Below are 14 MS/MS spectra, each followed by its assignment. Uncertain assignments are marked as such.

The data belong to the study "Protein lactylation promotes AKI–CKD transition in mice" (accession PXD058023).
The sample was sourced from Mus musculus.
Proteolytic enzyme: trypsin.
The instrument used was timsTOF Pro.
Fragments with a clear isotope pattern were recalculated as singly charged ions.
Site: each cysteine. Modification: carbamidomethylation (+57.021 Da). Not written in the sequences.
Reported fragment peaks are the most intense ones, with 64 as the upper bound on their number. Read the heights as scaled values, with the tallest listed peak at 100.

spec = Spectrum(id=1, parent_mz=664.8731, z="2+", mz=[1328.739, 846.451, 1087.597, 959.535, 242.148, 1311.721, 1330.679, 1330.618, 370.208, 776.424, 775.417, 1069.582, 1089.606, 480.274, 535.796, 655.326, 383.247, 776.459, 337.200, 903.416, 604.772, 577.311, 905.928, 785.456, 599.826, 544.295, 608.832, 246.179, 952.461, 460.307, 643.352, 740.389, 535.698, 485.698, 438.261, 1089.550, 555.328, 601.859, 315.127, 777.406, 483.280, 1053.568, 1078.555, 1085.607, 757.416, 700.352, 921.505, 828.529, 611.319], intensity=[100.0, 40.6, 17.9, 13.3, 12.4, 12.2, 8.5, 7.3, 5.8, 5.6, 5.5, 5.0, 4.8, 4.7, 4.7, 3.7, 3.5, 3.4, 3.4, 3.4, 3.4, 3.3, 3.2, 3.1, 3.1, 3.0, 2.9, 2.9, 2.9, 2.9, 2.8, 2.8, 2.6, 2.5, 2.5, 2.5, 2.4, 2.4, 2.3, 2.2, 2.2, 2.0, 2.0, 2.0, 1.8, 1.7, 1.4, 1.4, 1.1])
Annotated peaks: 1328.739 -> precursor | 846.451 -> y_7 | 1087.597 -> y_9 | 959.535 -> y_8 | 242.148 -> b_2 | 370.208 -> b_3 | 776.424 -> y_6 13C | 775.417 -> y_6 | 1069.582 -> y_9-H2O | 480.274 -> y_8++ | 535.796 -> y_9-NH3++ | 599.826 -> y_10-NH3++ | 544.295 -> y_9++ | 246.179 -> y_2 | 460.307 -> y_3 | 740.389 -> b_7 | 483.280 -> b_4 | 757.416 -> y_6-H2O
Ranking: {"IQQIAEGEK[hydroxyisobutyryl]VK": "85%"}
Bonds covered: 7 of 10; Observed mass: 1327.732 Da

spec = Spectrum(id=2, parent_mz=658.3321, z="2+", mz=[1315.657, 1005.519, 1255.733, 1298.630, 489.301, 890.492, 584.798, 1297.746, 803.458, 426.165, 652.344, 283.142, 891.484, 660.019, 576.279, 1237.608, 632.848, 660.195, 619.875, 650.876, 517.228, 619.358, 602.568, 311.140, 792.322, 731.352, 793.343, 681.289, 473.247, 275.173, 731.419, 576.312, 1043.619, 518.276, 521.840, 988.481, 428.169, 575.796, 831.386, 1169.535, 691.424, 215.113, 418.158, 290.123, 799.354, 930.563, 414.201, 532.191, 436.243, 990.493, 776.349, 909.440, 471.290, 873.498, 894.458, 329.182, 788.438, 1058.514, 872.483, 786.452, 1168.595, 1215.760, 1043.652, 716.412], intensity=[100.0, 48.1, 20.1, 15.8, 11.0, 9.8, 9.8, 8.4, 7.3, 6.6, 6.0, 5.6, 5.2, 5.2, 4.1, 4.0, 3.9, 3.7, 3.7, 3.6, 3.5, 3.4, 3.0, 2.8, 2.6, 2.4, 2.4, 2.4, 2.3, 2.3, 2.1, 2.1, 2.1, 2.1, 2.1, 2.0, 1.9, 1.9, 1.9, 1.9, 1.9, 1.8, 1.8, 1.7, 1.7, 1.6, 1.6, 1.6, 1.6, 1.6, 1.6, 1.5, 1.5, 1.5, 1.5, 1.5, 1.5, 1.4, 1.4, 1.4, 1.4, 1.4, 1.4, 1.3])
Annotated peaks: 1315.657 -> precursor | 1005.519 -> y_8 | 489.301 -> y_3 | 890.492 -> y_7 | 584.798 -> y_9++ | 803.458 -> y_6 | 426.165 -> b_3 | 283.142 -> a_2 | 576.279 -> b_9-H2O++ | 311.140 -> b_2 | 275.173 -> y_2 | 988.481 -> y_8-NH3 | 575.796 -> y_9-H2O++ | 1169.535 -> b_9 | 418.158 -> internal DSNT | 471.290 -> y_3-H2O | 872.483 -> y_7-H2O | 1168.595 -> y_9
Ranking: {"FYDSNTVK[hydroxyisobutyryl]QK": "85%"}
Bonds covered: 7 of 9; Observed mass: 1314.650 Da

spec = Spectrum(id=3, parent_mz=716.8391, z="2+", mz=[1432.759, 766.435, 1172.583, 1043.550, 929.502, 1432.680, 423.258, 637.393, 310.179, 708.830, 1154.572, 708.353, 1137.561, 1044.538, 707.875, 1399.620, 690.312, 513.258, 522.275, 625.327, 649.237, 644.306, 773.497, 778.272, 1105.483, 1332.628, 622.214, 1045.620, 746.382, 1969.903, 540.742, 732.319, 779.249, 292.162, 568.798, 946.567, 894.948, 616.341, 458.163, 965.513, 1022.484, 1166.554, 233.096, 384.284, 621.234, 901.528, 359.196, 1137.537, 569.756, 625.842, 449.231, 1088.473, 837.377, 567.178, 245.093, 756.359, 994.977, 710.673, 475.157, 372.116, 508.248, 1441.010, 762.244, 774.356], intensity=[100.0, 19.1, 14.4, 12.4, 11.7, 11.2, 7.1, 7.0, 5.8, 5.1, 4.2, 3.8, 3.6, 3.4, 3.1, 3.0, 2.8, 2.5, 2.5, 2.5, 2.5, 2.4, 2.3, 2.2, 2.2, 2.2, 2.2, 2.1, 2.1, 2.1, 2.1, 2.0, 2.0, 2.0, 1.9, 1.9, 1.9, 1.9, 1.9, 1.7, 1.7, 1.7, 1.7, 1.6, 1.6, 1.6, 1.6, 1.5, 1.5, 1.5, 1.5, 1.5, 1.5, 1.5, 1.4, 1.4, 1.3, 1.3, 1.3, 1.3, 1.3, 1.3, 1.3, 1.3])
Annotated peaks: 766.435 -> y_5 | 1172.583 -> y_8 | 1043.550 -> y_7 | 929.502 -> y_6 | 423.258 -> y_3 | 637.393 -> y_4 | 310.179 -> y_2 | 1154.572 -> y_8-H2O | 522.275 -> y_7++ | 649.237 -> b_5-H2O | 778.272 -> b_6-H2O | 1105.483 -> b_8-H2O | 779.249 -> b_6-NH3 | 233.096 -> a_2
Ranking: {"EMENYEK[hydroxyisobutyryl]IYK": "90%"}
Bonds covered: 7 of 9; Observed mass: 1431.664 Da

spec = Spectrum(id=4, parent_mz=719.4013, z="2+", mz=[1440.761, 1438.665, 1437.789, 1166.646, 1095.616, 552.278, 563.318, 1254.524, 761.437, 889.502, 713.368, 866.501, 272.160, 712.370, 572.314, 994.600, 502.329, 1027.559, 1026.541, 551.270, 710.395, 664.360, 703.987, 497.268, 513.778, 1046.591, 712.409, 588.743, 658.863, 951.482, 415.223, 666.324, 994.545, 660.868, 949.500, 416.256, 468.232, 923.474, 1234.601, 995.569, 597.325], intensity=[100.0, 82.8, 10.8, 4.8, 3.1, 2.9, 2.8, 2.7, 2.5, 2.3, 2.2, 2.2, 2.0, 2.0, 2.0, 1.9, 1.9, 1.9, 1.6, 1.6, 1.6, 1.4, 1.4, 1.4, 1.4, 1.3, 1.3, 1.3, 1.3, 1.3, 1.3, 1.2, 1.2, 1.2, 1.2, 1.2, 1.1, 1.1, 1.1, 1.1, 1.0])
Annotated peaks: 1166.646 -> y_10 | 1095.616 -> y_9 | 866.501 -> y_7 | 272.160 -> b_3 | 572.314 -> b_6 | 710.395 -> precursor-H2O++ | 994.545 -> y_8
Ranking: {"SALATQKYSVAVK[Lactyl]": "40%"}
Observed mass: 1436.788 Da

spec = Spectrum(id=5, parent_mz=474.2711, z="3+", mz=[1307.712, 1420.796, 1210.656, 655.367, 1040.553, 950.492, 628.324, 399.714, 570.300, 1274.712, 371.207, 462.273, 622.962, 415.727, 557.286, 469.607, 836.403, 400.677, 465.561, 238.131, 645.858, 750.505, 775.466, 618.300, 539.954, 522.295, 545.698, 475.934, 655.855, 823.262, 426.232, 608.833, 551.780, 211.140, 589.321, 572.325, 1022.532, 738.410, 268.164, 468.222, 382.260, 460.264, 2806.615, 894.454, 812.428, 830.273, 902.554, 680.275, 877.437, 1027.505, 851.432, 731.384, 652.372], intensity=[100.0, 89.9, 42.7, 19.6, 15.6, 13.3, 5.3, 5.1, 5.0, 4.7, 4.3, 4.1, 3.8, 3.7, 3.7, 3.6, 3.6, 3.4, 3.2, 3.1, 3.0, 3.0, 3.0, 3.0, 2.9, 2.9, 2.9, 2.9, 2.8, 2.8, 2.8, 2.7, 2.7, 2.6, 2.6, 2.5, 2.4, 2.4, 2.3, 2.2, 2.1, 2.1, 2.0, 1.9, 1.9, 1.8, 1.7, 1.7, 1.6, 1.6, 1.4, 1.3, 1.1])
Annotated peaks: 1307.712 -> y_11 | 1420.796 -> precursor | 1210.656 -> y_10 | 1040.553 -> y_8 | 628.324 -> y_5 | 1274.712 -> b_11 | 371.207 -> y_3 | 557.286 -> y_4 | 645.858 -> y_11-NH3++ | 775.466 -> b_7-H2O | 211.140 -> b_2 | 1022.532 -> y_8-H2O | 268.164 -> internal PAV
Ranking: {"IPAVPTK[hydroxyisobutyryl]AWSHK": "80%"}
Observed mass: 1419.791 Da

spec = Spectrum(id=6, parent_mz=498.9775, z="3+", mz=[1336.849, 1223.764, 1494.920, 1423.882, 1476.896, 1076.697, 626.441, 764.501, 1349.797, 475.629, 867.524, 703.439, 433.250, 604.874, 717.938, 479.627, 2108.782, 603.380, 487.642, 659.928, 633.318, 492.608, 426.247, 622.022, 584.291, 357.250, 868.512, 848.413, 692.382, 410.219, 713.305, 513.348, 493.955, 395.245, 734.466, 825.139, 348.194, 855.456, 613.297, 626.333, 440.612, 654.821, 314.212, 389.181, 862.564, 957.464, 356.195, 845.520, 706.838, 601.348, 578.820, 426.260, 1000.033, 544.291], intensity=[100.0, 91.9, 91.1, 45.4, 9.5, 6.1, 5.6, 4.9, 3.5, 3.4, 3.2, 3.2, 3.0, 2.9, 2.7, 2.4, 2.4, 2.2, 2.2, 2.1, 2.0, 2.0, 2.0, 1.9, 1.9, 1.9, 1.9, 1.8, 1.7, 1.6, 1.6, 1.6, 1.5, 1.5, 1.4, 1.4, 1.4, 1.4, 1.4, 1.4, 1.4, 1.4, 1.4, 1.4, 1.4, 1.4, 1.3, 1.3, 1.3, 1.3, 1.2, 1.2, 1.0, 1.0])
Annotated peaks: 1336.849 -> y_10 | 1223.764 -> y_9 | 1494.920 -> precursor | 1423.882 -> y_11 | 1076.697 -> y_8 | 626.441 -> y_5 | 703.439 -> y_11-H2O++ | 426.247 -> b_7-H2O++ | 357.250 -> y_3 | 513.348 -> y_4 | 348.194 -> internal SIF | 862.564 -> y_7
Ranking: {"ASIFK[hydroxyisobutyryl]VHLRPLK": "90%"}
Bonds covered: 8 of 11; Observed mass: 1493.911 Da

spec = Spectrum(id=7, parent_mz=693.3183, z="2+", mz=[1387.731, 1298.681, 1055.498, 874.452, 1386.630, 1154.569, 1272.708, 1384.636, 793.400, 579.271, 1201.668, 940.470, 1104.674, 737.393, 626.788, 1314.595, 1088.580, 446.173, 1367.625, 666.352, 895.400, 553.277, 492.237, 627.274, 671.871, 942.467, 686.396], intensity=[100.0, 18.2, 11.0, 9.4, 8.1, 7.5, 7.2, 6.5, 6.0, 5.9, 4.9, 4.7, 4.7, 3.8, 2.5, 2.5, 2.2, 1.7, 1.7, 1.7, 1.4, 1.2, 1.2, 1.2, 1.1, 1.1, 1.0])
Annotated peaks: 1055.498 -> y_7 | 1154.569 -> y_8 | 793.400 -> y_5 | 579.271 -> y_4 | 940.470 -> y_6 | 1314.595 -> y_9 | 446.173 -> b_4 | 492.237 -> y_3
Ranking: {"ACVDFK[hydroxyisobutyryl]SWMR": "90%"}
Bonds covered: 7 of 9; Observed mass: 1384.622 Da

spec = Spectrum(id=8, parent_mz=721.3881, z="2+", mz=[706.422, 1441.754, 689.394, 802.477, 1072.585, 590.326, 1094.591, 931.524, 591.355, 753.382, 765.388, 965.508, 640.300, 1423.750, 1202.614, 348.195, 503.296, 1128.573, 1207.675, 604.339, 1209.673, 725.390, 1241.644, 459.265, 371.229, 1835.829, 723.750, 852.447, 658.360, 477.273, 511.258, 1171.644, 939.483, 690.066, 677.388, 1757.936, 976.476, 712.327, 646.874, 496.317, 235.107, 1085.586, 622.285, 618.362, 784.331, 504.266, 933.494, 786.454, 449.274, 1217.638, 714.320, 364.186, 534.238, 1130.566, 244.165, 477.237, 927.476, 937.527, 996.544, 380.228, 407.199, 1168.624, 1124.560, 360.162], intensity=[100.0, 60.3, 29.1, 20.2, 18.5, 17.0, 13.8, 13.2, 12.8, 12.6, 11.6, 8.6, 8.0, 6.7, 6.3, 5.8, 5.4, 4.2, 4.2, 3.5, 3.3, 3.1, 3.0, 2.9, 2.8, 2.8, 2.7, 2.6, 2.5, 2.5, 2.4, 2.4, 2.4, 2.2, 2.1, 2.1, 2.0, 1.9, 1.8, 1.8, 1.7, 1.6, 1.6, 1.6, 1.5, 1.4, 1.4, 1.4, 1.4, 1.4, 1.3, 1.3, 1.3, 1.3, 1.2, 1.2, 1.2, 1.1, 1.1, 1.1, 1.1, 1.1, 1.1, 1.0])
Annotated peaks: 689.394 -> y_5 | 802.477 -> y_6 | 590.326 -> y_4 | 1094.591 -> y_8 | 931.524 -> y_7 | 753.382 -> b_6 | 640.300 -> b_5 | 348.195 -> b_3 | 503.296 -> y_3 | 1207.675 -> y_9 | 604.339 -> y_9++ | 725.390 -> a_6 | 852.447 -> b_7 | 511.258 -> b_4 | 939.483 -> b_8 | 235.107 -> b_2 | 622.285 -> b_5-H2O
Ranking: {"SFLYEIVSNK[hydroxyisobutyryl]R": "90%"}
Bonds covered: 7 of 10; Observed mass: 1440.762 Da

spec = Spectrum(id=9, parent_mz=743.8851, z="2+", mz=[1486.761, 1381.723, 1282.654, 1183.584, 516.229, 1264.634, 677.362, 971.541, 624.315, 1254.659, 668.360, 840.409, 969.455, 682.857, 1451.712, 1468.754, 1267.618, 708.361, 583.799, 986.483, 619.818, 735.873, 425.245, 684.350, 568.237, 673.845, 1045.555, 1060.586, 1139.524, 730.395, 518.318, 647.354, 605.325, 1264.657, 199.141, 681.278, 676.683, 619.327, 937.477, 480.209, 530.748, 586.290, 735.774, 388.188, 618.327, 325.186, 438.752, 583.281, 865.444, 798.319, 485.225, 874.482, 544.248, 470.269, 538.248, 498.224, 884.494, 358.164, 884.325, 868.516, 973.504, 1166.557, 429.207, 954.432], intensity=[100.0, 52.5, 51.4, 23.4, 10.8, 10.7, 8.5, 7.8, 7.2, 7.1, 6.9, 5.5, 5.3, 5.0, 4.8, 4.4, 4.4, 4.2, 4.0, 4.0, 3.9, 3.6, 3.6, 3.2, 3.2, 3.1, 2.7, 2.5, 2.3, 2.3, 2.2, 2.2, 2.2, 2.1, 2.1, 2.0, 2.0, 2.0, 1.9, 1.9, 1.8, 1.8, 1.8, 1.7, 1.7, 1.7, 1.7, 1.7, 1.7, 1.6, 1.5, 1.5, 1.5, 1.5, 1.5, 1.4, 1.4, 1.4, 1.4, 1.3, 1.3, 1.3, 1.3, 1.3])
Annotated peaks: 1486.761 -> precursor | 1381.723 -> b_11 | 1282.654 -> b_10 | 1183.584 -> b_9 | 516.229 -> b_4 | 1264.634 -> b_10-H2O | 971.541 -> y_8 | 1254.659 -> a_10 | 668.360 -> internal PLNEK[hydroxyisobutyryl] | 840.409 -> b_7 | 969.455 -> b_8 | 682.857 -> b_11-NH3++ | 708.361 -> b_6-H2O | 518.318 -> y_4 | 647.354 -> y_5 | 325.186 -> internal PLN | 485.225 -> b_8++ | 874.482 -> y_7 | 498.224 -> b_4-H2O | 1166.557 -> b_9-NH3
Ranking: {"EKEEPLNEK[hydroxyisobutyryl]VVS": "90%"}
Bonds covered: 7 of 11; Observed mass: 1485.756 Da

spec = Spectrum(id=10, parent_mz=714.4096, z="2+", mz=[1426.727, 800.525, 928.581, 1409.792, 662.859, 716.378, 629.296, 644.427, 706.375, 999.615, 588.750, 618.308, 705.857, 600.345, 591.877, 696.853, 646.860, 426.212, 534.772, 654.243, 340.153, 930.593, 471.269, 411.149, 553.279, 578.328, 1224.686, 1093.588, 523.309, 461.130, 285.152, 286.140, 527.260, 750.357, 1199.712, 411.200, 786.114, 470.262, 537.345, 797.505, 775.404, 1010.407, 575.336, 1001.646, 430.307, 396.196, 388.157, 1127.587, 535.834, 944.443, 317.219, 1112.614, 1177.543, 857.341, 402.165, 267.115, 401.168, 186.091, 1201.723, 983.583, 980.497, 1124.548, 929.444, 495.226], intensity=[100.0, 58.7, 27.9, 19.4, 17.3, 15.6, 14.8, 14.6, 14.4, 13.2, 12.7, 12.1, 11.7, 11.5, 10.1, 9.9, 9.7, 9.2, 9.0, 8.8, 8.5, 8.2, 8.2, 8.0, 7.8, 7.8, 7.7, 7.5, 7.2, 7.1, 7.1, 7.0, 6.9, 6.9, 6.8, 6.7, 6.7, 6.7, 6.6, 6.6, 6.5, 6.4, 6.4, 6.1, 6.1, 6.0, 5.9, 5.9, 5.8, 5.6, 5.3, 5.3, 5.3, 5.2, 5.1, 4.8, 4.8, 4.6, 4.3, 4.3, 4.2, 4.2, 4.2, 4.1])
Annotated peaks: 800.525 -> y_7 | 928.581 -> y_8 | 644.427 -> y_5 | 999.615 -> y_9 | 600.345 -> y_11++ | 340.153 -> b_3-H2O | 1224.686 -> b_11 | 1093.588 -> b_10-H2O | 1199.712 -> y_11 | 430.307 -> y_4 | 535.834 -> y_10++ | 317.219 -> y_3 | 980.497 -> b_9-H2O
Ranking: {"EVEAAQGVK[hydroxyisobutyryl]ILGK": "85%"}
Bonds covered: 9 of 12; Observed mass: 1426.805 Da

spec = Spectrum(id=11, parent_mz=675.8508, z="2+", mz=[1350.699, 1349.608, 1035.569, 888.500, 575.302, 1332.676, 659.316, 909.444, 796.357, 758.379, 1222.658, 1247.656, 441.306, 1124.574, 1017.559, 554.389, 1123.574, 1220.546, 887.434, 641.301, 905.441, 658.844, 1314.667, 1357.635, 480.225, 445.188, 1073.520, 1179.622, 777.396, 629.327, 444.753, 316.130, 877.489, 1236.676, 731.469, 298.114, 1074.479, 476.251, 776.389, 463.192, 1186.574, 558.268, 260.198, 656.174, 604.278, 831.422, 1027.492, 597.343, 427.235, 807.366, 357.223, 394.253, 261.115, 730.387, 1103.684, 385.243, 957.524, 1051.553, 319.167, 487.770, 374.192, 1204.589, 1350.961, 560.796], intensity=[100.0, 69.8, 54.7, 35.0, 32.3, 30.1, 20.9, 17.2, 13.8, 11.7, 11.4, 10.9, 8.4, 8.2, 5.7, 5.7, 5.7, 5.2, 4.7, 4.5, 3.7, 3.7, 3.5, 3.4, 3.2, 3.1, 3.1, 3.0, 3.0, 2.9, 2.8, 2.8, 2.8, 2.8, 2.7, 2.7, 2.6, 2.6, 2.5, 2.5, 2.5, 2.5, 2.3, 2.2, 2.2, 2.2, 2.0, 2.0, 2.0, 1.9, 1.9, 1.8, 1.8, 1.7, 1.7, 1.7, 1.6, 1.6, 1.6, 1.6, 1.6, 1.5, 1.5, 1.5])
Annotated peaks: 1350.699 -> precursor | 1035.569 -> y_8 | 888.500 -> y_7 | 575.302 -> y_5 | 758.379 -> b_5-H2O | 1017.559 -> y_8-H2O | 887.434 -> b_6-H2O | 905.441 -> b_6 | 445.188 -> b_3-H2O | 444.753 -> y_7++ | 316.130 -> b_2 | 298.114 -> b_2-H2O | 1074.479 -> b_8-NH3 | 776.389 -> b_5 | 463.192 -> b_3 | 1186.574 -> b_9-H2O | 558.268 -> y_5-NH3 | 260.198 -> y_2 | 1204.589 -> b_9
Ranking: {"EWFK[Lactyl]IEDAIK": "70%"}
Observed mass: 1349.687 Da

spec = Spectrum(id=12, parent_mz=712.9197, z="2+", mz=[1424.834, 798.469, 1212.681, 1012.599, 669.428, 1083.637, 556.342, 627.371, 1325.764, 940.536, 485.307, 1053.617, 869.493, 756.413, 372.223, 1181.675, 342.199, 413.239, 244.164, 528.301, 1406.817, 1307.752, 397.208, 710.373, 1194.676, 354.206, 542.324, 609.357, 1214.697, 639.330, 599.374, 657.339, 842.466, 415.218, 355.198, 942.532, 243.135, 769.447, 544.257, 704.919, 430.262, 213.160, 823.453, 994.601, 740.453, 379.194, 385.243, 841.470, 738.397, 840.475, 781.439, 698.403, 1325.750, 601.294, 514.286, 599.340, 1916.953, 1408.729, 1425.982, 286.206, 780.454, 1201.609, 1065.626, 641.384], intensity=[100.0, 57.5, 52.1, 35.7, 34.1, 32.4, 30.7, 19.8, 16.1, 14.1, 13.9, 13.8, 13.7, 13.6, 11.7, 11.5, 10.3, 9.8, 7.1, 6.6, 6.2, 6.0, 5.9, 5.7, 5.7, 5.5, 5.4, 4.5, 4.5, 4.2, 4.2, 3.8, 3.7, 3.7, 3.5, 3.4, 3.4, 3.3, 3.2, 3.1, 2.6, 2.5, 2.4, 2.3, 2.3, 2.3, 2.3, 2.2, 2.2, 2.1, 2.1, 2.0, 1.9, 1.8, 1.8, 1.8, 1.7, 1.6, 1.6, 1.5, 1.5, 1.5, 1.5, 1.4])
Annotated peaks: 1424.834 -> precursor | 798.469 -> y_7 | 1212.681 -> y_10 | 1012.599 -> y_8 | 669.428 -> y_6 | 1083.637 -> y_9 | 556.342 -> y_5 | 627.371 -> b_5 | 1325.764 -> y_11 | 940.536 -> b_8 | 485.307 -> y_4 | 1053.617 -> b_9 | 869.493 -> b_7 | 756.413 -> b_6 | 372.223 -> y_3 | 1181.675 -> b_10 | 342.199 -> b_3 | 413.239 -> b_4 | 244.164 -> y_2 | 528.301 -> internal LEAK[hydroxyisobutyryl] | 1307.752 -> y_11-H2O | 397.208 -> internal EAK[hydroxyisobutyryl]-H2O | 1194.676 -> y_10-H2O | 542.324 -> y_9++ | 609.357 -> b_5-H2O | 599.374 -> a_5 | 415.218 -> internal EAK[hydroxyisobutyryl] | 355.198 -> y_3-NH3 | 243.135 -> internal LE | 544.257 -> internal EAK[hydroxyisobutyryl]E | 213.160 -> b_2 | 385.243 -> a_4 | 738.397 -> b_6-H2O | 781.439 -> y_7-NH3 | 780.454 -> y_7-H2O | 1065.626 -> y_9-H2O
Ranking: {"VLEAK[hydroxyisobutyryl]ELALQPK": "90%"}
Bonds covered: 10 of 11; Observed mass: 1423.825 Da

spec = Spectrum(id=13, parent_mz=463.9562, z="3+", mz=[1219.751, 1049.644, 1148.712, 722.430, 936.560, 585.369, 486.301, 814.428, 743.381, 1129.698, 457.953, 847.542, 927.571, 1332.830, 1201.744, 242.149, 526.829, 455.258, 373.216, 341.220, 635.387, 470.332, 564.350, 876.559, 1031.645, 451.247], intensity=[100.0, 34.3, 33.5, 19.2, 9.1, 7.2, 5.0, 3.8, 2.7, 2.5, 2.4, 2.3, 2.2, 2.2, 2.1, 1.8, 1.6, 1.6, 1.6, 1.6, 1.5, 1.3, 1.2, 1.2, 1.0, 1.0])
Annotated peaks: 1219.751 -> y_10 | 1049.644 -> y_8 | 1148.712 -> y_9 | 722.430 -> y_6 | 936.560 -> y_7 | 585.369 -> y_5 | 486.301 -> y_4 | 457.953 -> precursor-H2O+++ | 1332.830 -> y_11 | 1201.744 -> y_10-H2O | 242.149 -> b_3 | 373.216 -> y_3 | 341.220 -> b_4 | 564.350 -> internal VLK[hydroxyisobutyryl]H | 1031.645 -> y_8-H2O
Ranking: {"GLAVLK[hydroxyisobutyryl]HVLTPR": "90%"}
Bonds covered: 9 of 11; Observed mass: 1388.847 Da

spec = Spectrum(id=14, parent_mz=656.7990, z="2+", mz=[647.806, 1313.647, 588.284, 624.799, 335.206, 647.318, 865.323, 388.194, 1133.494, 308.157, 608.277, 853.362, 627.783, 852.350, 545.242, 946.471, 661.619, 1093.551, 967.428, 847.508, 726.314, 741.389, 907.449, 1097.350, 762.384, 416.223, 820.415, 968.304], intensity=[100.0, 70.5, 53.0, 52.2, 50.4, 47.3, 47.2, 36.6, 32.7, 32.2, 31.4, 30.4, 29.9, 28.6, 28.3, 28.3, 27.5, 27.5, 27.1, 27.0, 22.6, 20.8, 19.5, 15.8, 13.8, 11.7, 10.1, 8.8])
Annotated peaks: 388.194 -> b_4 | 608.277 -> y_5 | 853.362 -> y_7
Ranking: {"MGAKAMNWMSGK via the M+1 peak": "40%", "MGAKAMN[Deamidated]WMSGK": "5%"}
The 1 Da shift has two readings: isotope or deamidation.
Observed mass: 1311.583 Da (M+1 peak)